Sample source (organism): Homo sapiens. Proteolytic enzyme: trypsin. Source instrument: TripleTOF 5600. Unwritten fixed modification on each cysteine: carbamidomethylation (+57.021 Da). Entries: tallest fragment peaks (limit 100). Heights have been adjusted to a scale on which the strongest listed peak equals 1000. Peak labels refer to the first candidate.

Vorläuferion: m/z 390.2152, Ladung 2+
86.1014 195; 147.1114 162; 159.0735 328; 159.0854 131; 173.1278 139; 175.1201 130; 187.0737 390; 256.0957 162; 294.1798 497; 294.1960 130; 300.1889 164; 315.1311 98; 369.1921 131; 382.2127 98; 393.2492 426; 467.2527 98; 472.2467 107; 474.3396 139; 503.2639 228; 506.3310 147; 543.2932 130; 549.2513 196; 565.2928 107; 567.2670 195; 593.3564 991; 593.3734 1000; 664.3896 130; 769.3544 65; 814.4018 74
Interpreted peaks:
y1: 147.1114
y2: 294.1798
y3: 393.2492
y4: 506.3310
y5: 593.3734
y6: 664.3896
b2: 187.0737
b3-H2O: 256.0957
a2: 159.0735
internal SLV: 300.1889
Candidate peptides:
1) DASLVFK (high, 99%)
Formula: C36H58N8O11
Explained intensity: 50%
Bonds covered: 6 of 6
Order not shown by the fragments: none